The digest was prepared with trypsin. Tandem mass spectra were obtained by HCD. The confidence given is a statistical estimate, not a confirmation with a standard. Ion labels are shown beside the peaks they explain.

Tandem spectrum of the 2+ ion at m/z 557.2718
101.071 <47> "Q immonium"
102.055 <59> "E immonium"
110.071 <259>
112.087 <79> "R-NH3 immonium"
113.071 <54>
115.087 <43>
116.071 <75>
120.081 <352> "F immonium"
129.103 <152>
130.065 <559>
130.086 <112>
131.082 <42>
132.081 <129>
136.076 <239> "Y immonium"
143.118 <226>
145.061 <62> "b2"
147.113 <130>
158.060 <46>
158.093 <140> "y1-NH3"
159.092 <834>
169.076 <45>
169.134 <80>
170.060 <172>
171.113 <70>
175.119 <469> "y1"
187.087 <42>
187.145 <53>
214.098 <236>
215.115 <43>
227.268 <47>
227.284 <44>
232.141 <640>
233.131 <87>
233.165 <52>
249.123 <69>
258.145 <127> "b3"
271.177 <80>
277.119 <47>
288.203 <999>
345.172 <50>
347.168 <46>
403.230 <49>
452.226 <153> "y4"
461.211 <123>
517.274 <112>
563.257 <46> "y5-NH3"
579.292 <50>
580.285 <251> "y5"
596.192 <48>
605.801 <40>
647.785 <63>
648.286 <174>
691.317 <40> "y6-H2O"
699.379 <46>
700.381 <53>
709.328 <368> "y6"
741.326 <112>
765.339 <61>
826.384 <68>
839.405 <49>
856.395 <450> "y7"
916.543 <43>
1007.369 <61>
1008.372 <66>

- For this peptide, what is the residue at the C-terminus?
  Residue: arginine (R).

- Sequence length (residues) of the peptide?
  It has 10 residues.

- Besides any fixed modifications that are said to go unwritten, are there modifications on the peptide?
  No reportable modification.

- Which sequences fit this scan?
  SGLFEQGGYR
Probability correct: 99%
Alternative assignments: n/a

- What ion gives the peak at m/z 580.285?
  m/z 580.285 = y5; the last 5 residues (QGGYR), charge 1+.

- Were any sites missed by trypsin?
  No.

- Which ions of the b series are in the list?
  b2 and b3.

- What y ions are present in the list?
  y1, y4, y5, y6 and y7.